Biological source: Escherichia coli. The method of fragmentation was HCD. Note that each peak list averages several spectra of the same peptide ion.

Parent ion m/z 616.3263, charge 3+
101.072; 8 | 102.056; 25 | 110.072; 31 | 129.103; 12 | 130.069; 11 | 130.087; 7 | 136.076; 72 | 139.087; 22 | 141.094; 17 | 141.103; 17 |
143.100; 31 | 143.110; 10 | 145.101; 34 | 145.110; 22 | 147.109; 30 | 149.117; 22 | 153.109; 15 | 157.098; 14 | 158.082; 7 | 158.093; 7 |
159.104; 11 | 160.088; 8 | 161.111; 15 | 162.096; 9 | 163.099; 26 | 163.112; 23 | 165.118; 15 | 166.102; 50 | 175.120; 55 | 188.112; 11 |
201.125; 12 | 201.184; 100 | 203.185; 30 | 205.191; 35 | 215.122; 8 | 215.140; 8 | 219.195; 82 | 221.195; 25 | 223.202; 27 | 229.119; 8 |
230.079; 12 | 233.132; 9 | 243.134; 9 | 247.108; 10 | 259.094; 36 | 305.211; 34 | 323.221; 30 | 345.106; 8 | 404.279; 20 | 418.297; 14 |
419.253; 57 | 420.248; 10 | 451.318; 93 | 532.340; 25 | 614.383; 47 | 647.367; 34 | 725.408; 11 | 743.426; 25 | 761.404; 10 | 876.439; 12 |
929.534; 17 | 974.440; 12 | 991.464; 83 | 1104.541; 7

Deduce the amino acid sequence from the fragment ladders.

Since the precursor at m/z 616.3263 has charge 3+, its neutral mass is 1845.957 Da.

y series, reading in from the C-terminus, initial value water plus a proton (19.018):
y1 451.318: +432.300 = K(+304.21)
y2 614.383: +163.065 = Y
y3 743.426: +129.043 = E
The last y ion falls 1103.54 short of MH+, which corresponds to an unread stretch

The b ladder begins at 1.007 (a proton) and is read from the N-terminus:
b1 419.253: +418.246 = N with the terminal +304.21
b2 532.340: +113.087 = L/I
b3 647.367: +115.027 = D
b4 761.404: +114.037 = N
b5 876.439: +115.035 = D
b6 991.464: +115.025 = D
b7 1104.541: +113.077 = L/I
From the last b ion up to MH+ less water: 724.41 = an unread stretch

The matched peptide reads [+304.2054]-NLDNDDIEYK[+304.2054] and has a calculated mass of 1845.957 Da. The steps do not tell L from I, so the letters chosen there are not shown by the ladders.

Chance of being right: 99%
Interpreted peaks:
mz,ion
451.318,y1
614.383,y2
743.426,y3
419.253,b1
532.340,b2
647.367,b3
761.404,b4
876.439,b5
991.464,b6
1104.541,b7
725.408,y3-18
420.248,y4-17^2
974.440,b6-17
345.106,int DND
102.056,Imm-E
136.076,Imm-Y
305.211,whole tag